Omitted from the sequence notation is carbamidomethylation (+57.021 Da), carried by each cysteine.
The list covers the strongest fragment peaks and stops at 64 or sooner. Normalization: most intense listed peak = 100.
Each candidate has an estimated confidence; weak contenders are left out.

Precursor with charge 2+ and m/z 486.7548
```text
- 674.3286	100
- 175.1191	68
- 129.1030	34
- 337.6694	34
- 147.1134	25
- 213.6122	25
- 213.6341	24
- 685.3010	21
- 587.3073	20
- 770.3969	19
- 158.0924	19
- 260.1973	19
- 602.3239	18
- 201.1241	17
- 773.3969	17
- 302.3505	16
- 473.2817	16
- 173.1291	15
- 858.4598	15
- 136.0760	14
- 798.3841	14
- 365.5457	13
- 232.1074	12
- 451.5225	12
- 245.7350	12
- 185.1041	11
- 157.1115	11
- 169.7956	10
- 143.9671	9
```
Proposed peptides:
- (+27.99)-RWENALR	75%
Marked peaks: y1 at 175.1191; b5 at 685.3010; y6-H2O at 770.3969; y1-NH3 at 158.0924; y5 at 602.3239; y4 at 473.2817; b6 at 798.3841; b1 at 185.1041; a1 at 157.1115

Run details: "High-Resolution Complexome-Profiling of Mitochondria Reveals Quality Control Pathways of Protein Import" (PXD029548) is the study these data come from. The sample is from Saccharomyces cerevisiae. Mitochondria (1 mg) isolated by differential centrifugation, solubilised in 1% digitonin, separated by blue native gradient PAGE, cryo-sliced (300 µm); slices digested and analysed by LC-MS/MS on an Orbitrap Exploris 480. Conditions of this sample: material: isolated mitochondria; extract: digitonin-solubilised protein complexes, blue native gel slice; fraction: gel slice 113. Protease: trypsin. Which instrument? Orbitrap Exploris 480.